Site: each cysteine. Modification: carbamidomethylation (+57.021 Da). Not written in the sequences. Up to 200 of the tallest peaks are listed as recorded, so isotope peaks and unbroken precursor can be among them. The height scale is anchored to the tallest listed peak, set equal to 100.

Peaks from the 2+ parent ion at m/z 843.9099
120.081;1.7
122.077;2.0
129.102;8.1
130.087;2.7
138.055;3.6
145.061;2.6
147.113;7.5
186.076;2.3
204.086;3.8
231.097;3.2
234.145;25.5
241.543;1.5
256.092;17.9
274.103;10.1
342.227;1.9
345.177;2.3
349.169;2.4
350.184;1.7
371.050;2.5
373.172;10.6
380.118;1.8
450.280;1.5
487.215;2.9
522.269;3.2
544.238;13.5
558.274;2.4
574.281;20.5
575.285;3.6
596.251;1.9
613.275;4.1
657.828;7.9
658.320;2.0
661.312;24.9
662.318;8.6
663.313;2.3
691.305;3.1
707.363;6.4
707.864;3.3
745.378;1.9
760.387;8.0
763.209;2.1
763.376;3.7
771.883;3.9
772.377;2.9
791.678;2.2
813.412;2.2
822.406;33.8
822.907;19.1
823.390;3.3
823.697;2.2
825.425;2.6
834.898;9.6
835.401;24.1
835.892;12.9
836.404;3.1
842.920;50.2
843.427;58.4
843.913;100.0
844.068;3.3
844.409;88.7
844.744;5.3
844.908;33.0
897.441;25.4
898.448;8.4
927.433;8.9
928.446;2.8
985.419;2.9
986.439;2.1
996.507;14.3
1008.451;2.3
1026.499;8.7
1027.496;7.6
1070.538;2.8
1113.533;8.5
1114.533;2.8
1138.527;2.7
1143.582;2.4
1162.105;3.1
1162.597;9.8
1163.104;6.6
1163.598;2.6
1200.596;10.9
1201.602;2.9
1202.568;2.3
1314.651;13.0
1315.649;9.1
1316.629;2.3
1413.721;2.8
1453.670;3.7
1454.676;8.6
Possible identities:
1. [+43.0058]-TEVNGFVHVSPQDSK (almost certain, 99%)
Modified residues: carbamylation on the N-terminus
Formula: C72H111N21O26
Calculated monoisotopic mass: 1685.8009 Da
Precursor mass error: +2.6 ppm
Share of listed intensity explained: 67%
Source protein: Sal-like protein 1 (SALL1, Q9NSC2)
Position in protein: 1087-1101
Species: Homo sapiens
Precursor neutral mass: 1685.805 Da
Fragment ions:
147.113: y1
234.145: y2
349.169: y3
574.281: y5
661.312: y6
760.387: y7
897.441: y8
996.507: y9
1143.582: y10
1200.596: y11
1314.651: y12
657.828: y12^2
1413.721: y13
707.363: y13^2
771.883: y14^2
145.061: b1
274.103: b2
373.172: b3
487.215: b4
544.238: b5
691.305: b6
927.433: b8
1026.499: b9
1113.533: b10
1453.670: b13
129.102: y1-H2O
130.087: y1-NH3
763.376: y14-NH3^2
256.092: b2-H2O
345.177: a3
663.313: a6
834.898: precursor-H2O^2
835.401: precursor-NH3^2
843.913: precursor^2
120.081: imm F
575.285: y5 13C
662.318: y6 13C
707.864: y13^2 13C
844.409: precursor^2 13C
844.908: precursor^2 13C2
898.448: y8 13C
1027.496: b9 13C
1114.533: b10 13C
1201.602: y11 13C
1315.649: y12 13C

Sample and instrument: The analysed material came from Homo sapiens. Protein digestion was performed with trypsin. Fragmentation type: HCD.